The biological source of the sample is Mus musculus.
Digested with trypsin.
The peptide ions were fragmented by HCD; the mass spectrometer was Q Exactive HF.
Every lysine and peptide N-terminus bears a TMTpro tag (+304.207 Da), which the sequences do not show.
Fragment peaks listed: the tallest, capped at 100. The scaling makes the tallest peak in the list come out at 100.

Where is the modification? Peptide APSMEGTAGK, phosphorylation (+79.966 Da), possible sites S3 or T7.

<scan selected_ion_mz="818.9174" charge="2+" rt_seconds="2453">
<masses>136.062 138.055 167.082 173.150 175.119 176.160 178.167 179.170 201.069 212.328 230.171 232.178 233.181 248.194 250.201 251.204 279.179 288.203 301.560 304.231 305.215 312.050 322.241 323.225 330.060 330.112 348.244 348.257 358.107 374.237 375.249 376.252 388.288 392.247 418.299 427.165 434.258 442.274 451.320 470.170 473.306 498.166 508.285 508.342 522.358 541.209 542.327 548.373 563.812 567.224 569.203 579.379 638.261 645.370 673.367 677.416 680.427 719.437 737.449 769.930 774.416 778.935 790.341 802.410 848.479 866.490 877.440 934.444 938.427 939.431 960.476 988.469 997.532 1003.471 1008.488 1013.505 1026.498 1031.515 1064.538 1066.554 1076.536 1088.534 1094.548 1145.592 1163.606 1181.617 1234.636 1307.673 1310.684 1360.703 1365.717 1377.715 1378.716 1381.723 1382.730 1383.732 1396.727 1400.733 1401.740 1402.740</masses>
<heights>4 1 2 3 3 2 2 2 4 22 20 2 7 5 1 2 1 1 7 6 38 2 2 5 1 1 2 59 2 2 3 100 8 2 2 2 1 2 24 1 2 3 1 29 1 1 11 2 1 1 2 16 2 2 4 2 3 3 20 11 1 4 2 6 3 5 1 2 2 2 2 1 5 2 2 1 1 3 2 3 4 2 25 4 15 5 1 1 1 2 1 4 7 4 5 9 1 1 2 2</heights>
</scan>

Fits S3, not T7: y5 at 737.449, y6 at 866.490 and y7 at 997.532. The modification lies on S3, hence APS(+79.97)MEGTAGK.

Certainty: 0.99
Annotation:
305.215 → cleaved tag
348.257 → a1
376.252 → b1
451.320 → y1
473.306 → b2
508.342 → y2
542.327 → b3-H3PO4
579.379 → y3
673.367 → b4-H3PO4
680.427 → y4
719.437 → y5-H2O
737.449 → y5
769.930 → p-H3PO4²⁺
802.410 → b5-H3PO4
848.479 → y6-H2O
866.490 → y6
960.476 → b7-H3PO4
997.532 → y7
1031.515 → b8-H3PO4
1066.554 → y8-H3PO4
1088.534 → b9-H3PO4
1163.606 → y9-H3PO4